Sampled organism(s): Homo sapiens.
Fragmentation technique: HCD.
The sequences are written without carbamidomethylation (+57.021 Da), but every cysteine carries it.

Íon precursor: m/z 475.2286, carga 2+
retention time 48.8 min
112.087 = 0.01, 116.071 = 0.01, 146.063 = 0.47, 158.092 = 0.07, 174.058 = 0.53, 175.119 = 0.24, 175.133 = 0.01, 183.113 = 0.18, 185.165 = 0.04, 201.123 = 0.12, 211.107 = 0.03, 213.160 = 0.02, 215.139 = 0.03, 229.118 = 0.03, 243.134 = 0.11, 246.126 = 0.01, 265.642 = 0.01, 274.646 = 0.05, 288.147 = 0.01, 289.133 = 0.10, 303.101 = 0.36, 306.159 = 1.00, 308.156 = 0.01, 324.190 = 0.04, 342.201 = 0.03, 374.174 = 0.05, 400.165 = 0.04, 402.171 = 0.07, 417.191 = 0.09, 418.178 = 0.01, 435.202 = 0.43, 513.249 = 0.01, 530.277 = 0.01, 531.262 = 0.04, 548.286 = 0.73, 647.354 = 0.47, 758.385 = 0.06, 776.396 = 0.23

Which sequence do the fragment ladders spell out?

Charge 2+ and m/z 475.2286 put the neutral mass of the precursor at 948.443 Da.

The y-ion series, read from the C-terminus, with a start of 19.018 (water plus a proton):
y1 175.119: +156.101 = R
y2 306.159: +131.040 = M
y3 435.202: +129.043 = E
y4 548.286: +113.084 = L/I
y5 647.354: +99.068 = V
y6 776.396: +129.042 = E
Beyond the last y ion, up to the whole peptide (MH+): 173.05 = M with the terminal +42.01

Starting from a proton (1.007), the b series reads from the N-terminus:
b1 174.058: +173.051 = M with the terminal +42.01
b2 303.101: +129.043 = E
b3 402.171: +99.070 = V

With a calculated mass of 948.441 Da, [Acetyl]-MEVLEMR is the matched peptide. The mass differences alone cannot distinguish L from I.

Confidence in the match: confident, 99%
Identified fragments: [(112.087, "Imm-R-NH3"), (146.063, "a1"), (158.092, "y1-NH3"), (174.058, "b1"), (175.119, "y1"), (185.165, "int. VL-CO"), (201.123, "int. EV-CO"), (211.107, "int. EV-H2O"), (213.160, "int. VL"), (215.139, "int. LE-CO"), (229.118, "int. EV"), (243.134, "int. LE"), (265.642, "y4-H2O(2+)"), (274.646, "y4(2+)"), (288.147, "y2-H2O"), (289.133, "y2-NH3"), (303.101, "b2"), (306.159, "y2"), (324.190, "int. EVL-H2O"), (342.201, "int. EVL"), (374.174, "a3"), (402.171, "b3"), (417.191, "y3-H2O"), (418.178, "y3-NH3"), (435.202, "y3"), (530.277, "y4-H2O"), (531.262, "y4-NH3"), (548.286, "y4"), (647.354, "y5"), (758.385, "y6-H2O"), (776.396, "y6")]